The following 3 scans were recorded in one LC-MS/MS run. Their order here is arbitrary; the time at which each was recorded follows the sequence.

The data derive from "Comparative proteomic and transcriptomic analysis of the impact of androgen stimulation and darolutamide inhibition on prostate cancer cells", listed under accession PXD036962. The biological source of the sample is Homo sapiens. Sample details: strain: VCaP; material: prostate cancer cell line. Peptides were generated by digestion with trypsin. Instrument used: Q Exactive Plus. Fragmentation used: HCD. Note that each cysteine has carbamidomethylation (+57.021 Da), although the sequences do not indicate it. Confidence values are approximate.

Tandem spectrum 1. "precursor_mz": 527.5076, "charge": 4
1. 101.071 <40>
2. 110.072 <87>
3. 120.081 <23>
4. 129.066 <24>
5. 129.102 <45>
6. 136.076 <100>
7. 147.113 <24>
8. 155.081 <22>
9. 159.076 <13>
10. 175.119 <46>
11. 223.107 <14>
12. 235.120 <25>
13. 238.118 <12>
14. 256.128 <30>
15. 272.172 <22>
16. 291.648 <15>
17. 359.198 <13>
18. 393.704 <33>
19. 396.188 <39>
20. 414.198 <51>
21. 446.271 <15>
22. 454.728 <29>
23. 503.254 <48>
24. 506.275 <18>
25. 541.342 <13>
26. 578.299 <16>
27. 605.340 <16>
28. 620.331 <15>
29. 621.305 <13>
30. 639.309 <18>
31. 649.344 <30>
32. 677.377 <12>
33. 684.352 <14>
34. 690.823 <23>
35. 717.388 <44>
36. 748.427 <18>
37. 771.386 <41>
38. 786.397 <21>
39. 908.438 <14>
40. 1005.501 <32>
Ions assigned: 175.12 (y1 +R); 272.17 (y2 +P); 684.35 (y5 +HQF); 771.39 (y6 +S); 454.73 (y7++ +H); 1005.50 (y8 +P); 503.25 (y8++); 155.08 (b2 +PG); 256.13 (b3 +T); 414.20 (b5 +TG); 639.31 (b8 +PAG); 690.82 (y11-NH3++); 238.12 (b3-H2O); 396.19 (b5-H2O); 129.07 (internal AG); 159.08 (internal GT); 235.12 (internal PH); 101.07 (imm(Q)); 110.07 (imm(H)); 120.08 (imm(F)); 136.08 (imm(Y))
ID: PGTTGPAGAQYTPHSHQFPR
Estimated confidence: near certain
Elution time: 34.5 minutes

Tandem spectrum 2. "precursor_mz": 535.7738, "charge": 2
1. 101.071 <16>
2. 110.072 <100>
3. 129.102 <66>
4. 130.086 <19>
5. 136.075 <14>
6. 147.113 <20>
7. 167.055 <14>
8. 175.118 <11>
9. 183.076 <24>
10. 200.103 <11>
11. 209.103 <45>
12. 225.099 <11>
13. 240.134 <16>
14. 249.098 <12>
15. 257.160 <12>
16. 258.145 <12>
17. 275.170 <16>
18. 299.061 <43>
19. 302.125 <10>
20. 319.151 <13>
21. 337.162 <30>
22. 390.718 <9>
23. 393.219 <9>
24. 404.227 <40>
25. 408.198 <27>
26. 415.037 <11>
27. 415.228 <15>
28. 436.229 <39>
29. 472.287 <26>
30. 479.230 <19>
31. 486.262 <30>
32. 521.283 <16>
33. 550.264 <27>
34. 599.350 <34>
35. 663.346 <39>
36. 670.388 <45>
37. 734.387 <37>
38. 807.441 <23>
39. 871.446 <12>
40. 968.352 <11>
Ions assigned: 147.11 (y1 +K); 275.17 (y2 +Q); 479.23 (y4 +GM(ox)); 550.26 (y5 +A); 663.35 (y6 +L); 734.39 (y7 +A); 871.45 (y8 +H); 436.23 (y8++); 200.10 (b2 +AQ); 337.16 (b3 +H); 408.20 (b4 +A); 521.28 (b5 +L); 129.10 (y1-H2O); 130.09 (y1-NH3); 257.16 (y2-H2O); 258.15 (y2-NH3); 415.23 (y4-CH4SO); 599.35 (y6-CH4SO); 670.39 (y7-CH4SO); 807.44 (y8-CH4SO); 404.23 (y8-CH4SO++); 183.08 (b2-NH3); 319.15 (b3-H2O); 209.10 (internal HA); 101.07 (imm(Q)); 110.07 (imm(H))
ID: AQHALAGM(ox)QK
Estimated confidence: near certain
Elution time: 21.1 minutes

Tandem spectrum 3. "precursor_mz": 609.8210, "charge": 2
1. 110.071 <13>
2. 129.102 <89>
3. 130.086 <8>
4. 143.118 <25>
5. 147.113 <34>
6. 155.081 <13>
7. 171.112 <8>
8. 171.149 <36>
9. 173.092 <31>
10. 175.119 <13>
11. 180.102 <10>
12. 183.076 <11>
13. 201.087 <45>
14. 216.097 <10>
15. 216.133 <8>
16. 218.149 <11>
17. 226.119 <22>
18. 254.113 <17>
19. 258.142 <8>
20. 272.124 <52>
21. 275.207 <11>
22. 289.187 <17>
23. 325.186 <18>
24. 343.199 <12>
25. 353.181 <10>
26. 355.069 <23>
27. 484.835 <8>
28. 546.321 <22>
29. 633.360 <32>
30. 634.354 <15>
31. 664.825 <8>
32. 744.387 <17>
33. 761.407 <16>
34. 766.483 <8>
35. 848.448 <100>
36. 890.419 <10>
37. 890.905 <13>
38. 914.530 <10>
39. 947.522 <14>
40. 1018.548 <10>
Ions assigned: 147.11 (y1 +K); 218.15 (y2 +A); 289.19 (y3 +A); 546.32 (y6 +SGL); 633.36 (y7 +S); 761.41 (y8 +Q); 848.45 (y9 +S); 947.52 (y10 +V); 1018.55 (y11 +A); 201.09 (b2 +EA); 272.12 (b3 +A); 129.10 (y1-H2O); 130.09 (y1-NH3); 744.39 (y8-NH3); 183.08 (b2-H2O); 254.11 (b3-H2O); 353.18 (b4-H2O); 173.09 (a2); 143.12 (internal AV-CO); 171.11 (internal AV); 216.10 (internal SQ); 258.14 (internal AVS)
ID: EAAVSQSSGLAAK
Estimated confidence: near certain
Elution time: 28.6 minutes